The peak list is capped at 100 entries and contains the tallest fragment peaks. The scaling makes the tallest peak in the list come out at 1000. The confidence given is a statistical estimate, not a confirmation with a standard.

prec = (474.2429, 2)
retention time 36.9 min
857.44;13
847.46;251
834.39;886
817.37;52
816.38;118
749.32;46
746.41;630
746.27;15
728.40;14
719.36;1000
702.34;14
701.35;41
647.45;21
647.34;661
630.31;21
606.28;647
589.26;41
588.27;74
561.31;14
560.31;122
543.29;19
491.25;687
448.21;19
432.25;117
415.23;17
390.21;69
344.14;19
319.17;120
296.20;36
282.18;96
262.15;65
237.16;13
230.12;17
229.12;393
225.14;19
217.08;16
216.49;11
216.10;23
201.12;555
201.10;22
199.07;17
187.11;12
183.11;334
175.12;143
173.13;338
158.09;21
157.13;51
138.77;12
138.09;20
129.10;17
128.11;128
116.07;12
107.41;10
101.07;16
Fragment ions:
  101.07 immonium Q
  158.09 y1-NH3
  175.12 y1
  199.07 int(DT-H2O)
  201.12 a2
  216.10 int(QS)
  217.08 int(DT)
  229.12 b2
  262.15 y2
  344.14 int(DLD)
  390.21 y3
  491.25 y4
  588.27 y5-H2O
  606.28 y5
  701.35 y6-H2O
  702.34 y6-NH3
  719.36 y6
  816.38 y7-H2O
  817.37 y7-NH3
  834.39 y7
First choice: LDLDTQSR (near certain)
Theoretical neutral mass: 946.4720 Da
Share of listed intensity explained: 60%
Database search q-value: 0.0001
Protein's organism: Vibrio cholerae
Order taken from the database: none

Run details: Origin (species): Vibrio cholerae O1 biovar El Tor str. N16961. Sample conditions: material: cell lysate immunoprecipitate; genotype: wild type with SPA-tagged vcdP over-expression plasmid; treatment: anti-FLAG pull-down; medium: LB; time: mid-log phase. The peptides result from digestion with trypsin. Recorded with HCD fragmentation (instrument: Q Exactive Plus).